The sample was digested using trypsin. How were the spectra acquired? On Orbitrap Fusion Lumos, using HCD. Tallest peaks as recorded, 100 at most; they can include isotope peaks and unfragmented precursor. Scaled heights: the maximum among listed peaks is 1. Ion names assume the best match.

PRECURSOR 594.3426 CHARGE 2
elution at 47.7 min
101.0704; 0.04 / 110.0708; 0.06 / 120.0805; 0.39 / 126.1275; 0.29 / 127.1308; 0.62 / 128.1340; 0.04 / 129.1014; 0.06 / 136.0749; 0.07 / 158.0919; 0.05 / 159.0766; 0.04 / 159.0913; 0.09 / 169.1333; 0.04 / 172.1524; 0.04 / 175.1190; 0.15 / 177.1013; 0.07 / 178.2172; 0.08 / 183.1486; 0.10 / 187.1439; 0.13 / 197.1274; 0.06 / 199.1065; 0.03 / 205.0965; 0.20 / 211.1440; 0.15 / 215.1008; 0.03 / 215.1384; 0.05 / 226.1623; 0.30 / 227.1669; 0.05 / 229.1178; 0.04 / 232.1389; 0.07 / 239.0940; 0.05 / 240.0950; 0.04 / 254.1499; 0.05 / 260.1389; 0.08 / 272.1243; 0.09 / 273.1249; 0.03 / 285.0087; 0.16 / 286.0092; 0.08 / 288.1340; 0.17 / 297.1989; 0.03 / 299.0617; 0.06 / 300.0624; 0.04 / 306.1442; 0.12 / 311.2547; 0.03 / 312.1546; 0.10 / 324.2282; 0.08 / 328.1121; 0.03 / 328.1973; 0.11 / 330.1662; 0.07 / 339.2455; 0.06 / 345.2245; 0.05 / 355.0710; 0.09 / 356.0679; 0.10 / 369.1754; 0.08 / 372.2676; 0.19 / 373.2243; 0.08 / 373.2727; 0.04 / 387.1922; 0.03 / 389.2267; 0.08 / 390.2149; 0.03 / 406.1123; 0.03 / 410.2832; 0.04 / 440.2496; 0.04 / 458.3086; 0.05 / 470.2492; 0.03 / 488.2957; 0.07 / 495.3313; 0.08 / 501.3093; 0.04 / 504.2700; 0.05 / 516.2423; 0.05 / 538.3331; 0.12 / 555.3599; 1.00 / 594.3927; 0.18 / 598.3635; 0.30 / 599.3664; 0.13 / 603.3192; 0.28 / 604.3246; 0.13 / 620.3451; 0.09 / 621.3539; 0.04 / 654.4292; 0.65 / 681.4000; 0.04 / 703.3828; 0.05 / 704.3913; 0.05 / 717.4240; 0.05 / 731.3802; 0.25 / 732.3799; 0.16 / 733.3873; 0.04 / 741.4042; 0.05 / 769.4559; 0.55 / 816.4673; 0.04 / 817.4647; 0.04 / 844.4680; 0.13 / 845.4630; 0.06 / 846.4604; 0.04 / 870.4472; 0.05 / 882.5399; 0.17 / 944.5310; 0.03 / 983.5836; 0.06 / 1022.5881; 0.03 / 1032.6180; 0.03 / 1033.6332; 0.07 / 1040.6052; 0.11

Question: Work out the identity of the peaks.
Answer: y1 at 175.1190, y2 at 232.1389, y3 at 345.2245, y4 at 458.3086, y5 at 555.3599, y6 at 654.4292, y7 at 769.4559, y8 at 882.5399, y9 at 983.5836, y10 at 1040.6052, b2 at 205.0965, b3 at 306.1442, y1-NH3 at 158.0919, y3-NH3 at 328.1973, y5-NH3 at 538.3331, y10-H2O at 1022.5881, b3-H2O at 288.1340, b5-H2O at 516.2423, a2 at 177.1013, int(GT) at 159.0766, int(VP-CO) at 169.1333, int(PL-CO) at 183.1486, int(TL-CO) at 187.1439, int(VP) at 197.1274, int(PL) at 211.1440, int(DV) at 215.1008, int(TL) at 215.1384, int(LD) at 229.1178, int(DVP) at 312.1546, int(PLL) at 324.2282, int(TLD) at 330.1662, immonium F at 120.0805

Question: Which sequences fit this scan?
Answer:
1. FGTLDVPLLGR	0.99

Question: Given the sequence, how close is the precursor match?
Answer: Calculated m/z 594.3428 implies an error of -0.3 ppm.

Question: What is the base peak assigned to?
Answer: m/z 555.3599: y5, the last 5 residues (PLLGR), charge 1+.